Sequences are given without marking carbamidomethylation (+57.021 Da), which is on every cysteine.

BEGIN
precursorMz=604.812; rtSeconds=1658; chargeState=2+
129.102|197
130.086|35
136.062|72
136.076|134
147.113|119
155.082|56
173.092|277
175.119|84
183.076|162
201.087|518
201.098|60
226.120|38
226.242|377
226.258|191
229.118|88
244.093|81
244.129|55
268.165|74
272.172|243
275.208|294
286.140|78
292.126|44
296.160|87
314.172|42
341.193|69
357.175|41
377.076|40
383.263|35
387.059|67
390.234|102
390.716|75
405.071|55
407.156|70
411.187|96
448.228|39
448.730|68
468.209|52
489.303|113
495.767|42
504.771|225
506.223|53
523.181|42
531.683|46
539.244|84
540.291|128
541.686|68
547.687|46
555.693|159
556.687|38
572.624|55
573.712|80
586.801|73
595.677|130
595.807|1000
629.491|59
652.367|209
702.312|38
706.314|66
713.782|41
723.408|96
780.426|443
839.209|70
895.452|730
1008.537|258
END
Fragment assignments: 595.807 = parent-18^2 | 895.452 = y8 | 201.087 = b2 | 780.426 = y7 | 275.208 = y2 | 173.092 = a2 | 1008.537 = y9 | 504.771 = y9^2 | 652.367 = y5 | 129.102 = y1-18 | 183.076 = b2-18 | 136.076 = imm(Y) | 540.291 = y10^2 | 147.113 = y1 | 489.303 = y4 | 390.234 = y3 | 411.187 = b4-18 | 723.408 = y6 | 229.118 = int. ID | 296.160 = b3-18 | 539.244 = b6-18 | 244.093 = int. DGA | 286.140 = int. IDG | 390.716 = y7^2 | 407.156 = int. DGAY | 244.129 = int. DK | 468.209 = b5-18 | 314.172 = b3 | 495.767 = y9-18^2 | 357.175 = int. AIDG | 448.228 = y8^2 | 702.312 = b7-18 | 130.086 = y1-17
Best match: EAIDGAYVDKK
Probability: 99%
Modified residues: none; Monoisotopic mass: 1207.6085 Da; Backbone bonds with an ion: 10 of 10; From protein: Small ribosomal subunit protein uS17z (RPS11A, P16181); Species: Arabidopsis thaliana; Observed mass: 1207.609 Da

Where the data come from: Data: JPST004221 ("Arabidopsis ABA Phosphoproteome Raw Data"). organism=Arabidopsis thaliana. Recorded for this sample: strain: Col-0; genotype: wild type; material: shoot; treatment: abscisic acid (ABA); dose: 50 µM; time: 90 min; extract: phosphopeptide enrichment (HAMMOC). The peptides result from digestion with trypsin. Fragmentation was carried out by HCD, with Q Exactive as the instrument.